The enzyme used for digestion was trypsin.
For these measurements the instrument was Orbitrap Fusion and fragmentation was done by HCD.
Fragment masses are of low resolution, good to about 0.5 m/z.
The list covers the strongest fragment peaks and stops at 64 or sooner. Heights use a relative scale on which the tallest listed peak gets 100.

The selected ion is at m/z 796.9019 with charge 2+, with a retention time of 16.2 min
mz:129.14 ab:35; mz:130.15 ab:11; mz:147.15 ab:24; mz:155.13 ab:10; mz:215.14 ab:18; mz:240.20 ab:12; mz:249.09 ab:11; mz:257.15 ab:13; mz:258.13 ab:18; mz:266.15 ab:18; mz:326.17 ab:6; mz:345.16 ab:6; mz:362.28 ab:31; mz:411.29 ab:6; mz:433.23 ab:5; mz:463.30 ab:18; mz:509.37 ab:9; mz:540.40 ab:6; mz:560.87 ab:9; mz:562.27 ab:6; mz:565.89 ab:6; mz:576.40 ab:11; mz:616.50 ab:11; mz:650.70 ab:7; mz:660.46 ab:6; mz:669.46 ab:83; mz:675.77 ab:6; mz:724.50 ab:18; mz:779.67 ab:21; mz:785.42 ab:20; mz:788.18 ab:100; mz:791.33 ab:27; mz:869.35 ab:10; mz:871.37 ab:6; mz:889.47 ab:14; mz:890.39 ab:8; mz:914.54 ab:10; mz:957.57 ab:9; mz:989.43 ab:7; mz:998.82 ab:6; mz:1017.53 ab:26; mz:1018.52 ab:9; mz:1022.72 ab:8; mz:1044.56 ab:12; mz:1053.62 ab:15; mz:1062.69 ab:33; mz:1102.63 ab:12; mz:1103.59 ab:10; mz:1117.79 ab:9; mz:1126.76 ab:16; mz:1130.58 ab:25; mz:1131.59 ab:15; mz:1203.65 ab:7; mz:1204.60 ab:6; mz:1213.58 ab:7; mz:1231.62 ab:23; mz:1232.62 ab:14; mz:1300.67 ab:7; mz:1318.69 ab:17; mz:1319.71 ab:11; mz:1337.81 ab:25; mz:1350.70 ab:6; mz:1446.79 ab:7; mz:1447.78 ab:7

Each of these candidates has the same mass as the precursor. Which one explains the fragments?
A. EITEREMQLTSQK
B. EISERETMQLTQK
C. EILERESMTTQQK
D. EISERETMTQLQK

A, peptide EITEREMQLTSQK. The counts of b and y ions that match are 16 for A, 5 for B, 5 for C and 5 for D.

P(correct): 99%
Identified fragments: 129.14 -> y1-H2O, 147.15 -> y1, 215.14 -> a2, 257.15 -> y2-H2O, 258.13 -> y2-NH3, 326.17 -> b3-H2O, 345.16 -> y3-NH3, 362.28 -> y3, 463.30 -> y4, 509.37 -> b8²⁺, 560.87 -> y9²⁺, 565.89 -> b9²⁺, 576.40 -> y5, 616.50 -> b10²⁺ or y10-H2O²⁺, 675.77 -> y11²⁺, 788.18 -> parent-H2O²⁺, 871.37 -> b7-H2O, 889.47 -> b7, 890.39 -> b7+i, 989.43 -> a8, 1017.53 -> b8, 1018.52 -> b8+i, 1102.63 -> y9-H2O or a9, 1130.58 -> b9, 1131.59 -> b9+i, 1203.65 -> a10, 1213.58 -> b10-H2O, 1231.62 -> b10, 1300.67 -> b11-H2O, 1318.69 -> b11, 1319.71 -> b11+i, 1350.70 -> y11